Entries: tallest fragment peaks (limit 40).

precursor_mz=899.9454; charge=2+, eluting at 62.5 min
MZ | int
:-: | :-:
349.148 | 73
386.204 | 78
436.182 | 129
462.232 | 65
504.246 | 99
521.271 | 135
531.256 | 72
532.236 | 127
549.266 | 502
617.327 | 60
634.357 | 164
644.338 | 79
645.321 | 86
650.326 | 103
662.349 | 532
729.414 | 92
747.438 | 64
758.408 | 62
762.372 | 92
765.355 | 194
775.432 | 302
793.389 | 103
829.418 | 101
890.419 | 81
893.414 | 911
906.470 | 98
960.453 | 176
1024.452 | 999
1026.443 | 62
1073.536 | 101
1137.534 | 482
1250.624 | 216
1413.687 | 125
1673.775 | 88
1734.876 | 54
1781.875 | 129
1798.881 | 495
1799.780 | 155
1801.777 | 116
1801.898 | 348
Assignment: ISGQYLIMGADSM(+15.99)QIR (90%)
Modifications: oxidation on M13
Formula: C76H127N21O25S2
Error: +0.5 ppm
Bond coverage: 7 of 15
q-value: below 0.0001
Protein: Complement C5 (C5, A0A674CVF2)
Location: 1628-1643
Stretches of unproven order: I1-Q4, G9-A10, S12-R16
Interpreted peaks:
mz,ion
349.148,int. GQY
386.204,b(4)+
436.182,int. SGQY
462.232,int. GQYL
521.271,a(5)+
531.256,b(5)-H2O+
532.236,b(5)-NH3+
549.266,b(5)+
634.357,a(6)+
644.338,b(6)-H2O+
645.321,b(6)-NH3+
650.326,y(5)+
662.349,b(6)+
747.438,a(7)+
758.408,b(7)-NH3+
762.372,y(13)-H2O++
765.355,y(6)+
775.432,b(7)+
829.418,y(8)-CH4SO+
893.414,y(8)+
906.470,b(8)+
960.453,y(9)-CH4SO+
1024.452,y(9)+
1073.536,y(10)-CH4SO+
1137.534,y(10)+
1250.624,y(11)+
1413.687,y(12)+
1798.881,p+

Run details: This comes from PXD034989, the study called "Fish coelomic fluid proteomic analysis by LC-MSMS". Proteolysis was carried out with trypsin. Run on timsTOF Pro.